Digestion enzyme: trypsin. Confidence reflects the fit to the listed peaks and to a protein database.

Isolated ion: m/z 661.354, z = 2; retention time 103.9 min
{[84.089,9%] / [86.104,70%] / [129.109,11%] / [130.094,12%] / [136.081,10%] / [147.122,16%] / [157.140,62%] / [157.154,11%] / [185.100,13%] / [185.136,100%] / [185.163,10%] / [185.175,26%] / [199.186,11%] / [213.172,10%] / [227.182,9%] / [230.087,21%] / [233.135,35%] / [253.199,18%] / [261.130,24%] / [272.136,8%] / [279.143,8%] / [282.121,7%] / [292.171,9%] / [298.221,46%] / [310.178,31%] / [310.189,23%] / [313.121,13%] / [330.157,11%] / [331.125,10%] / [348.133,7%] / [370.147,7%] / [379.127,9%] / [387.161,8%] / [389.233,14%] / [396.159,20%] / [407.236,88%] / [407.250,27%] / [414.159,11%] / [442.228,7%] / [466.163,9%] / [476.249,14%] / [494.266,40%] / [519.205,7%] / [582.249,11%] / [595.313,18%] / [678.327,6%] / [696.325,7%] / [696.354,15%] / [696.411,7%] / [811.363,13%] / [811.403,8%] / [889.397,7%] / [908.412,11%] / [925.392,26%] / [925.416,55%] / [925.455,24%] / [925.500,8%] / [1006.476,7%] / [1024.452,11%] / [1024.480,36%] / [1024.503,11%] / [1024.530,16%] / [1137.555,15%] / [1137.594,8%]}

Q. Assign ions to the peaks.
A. 310.178 y2 +YK, 407.236 y3 +P, 494.266 y4 +S, 595.313 y5 +T, 696.354 y6 +T, 811.403 y7 +D, 925.416 y8 +N, 1024.503 y9 +V, 1137.594 y10 +L, 476.249 y4-H2O, 908.412 y8-NH3, 1006.476 y9-H2O, 331.125 internal NDT

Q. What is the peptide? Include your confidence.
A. ALLVNDTTSPYK
Estimated confidence: 0.99

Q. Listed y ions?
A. y2, y3, y4, y5, y6, y7, y8, y9 and y10.

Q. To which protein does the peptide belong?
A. Fucosyltransferase (RGC53_05405, A0AAW8XIP6, Helicobacter pylori), residues 133 to 144.